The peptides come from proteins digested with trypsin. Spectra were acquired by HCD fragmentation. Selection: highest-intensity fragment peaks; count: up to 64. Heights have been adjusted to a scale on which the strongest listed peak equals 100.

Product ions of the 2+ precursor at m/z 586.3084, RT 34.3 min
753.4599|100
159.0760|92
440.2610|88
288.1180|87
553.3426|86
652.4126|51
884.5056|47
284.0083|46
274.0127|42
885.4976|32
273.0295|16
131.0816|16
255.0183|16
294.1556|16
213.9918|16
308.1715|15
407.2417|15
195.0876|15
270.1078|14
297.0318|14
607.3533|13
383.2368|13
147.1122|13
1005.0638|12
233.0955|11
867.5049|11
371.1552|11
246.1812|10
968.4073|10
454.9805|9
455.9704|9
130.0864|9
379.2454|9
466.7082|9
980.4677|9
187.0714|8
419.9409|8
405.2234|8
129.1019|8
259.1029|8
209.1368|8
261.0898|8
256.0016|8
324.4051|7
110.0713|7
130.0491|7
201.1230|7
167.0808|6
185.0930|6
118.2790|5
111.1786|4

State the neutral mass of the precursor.
A neutral mass of 1170.602 Da follows from (m/z − 1.00728) × 2.

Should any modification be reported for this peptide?
No, none.

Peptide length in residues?
Number of residues: 11.

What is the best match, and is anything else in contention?
TGEMTVLGHVK
ID confidence: confident

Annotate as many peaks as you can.
147.11,y1
246.18,y2
383.24,y3
440.26,y4
553.34,y5
652.41,y6
753.46,y7
884.51,y8
159.08,b2
288.12,b3
129.10,y1-H2O
130.09,y1-NH3
270.11,b3-H2O
131.08,a2
187.07,int(GE)
195.09,int(GH)
201.12,int(TV)
233.10,int(MT)
261.09,int(EM)
294.16,int(GHV)
308.17,int(LGH)
407.24,int(VLGH)
110.07,immonium H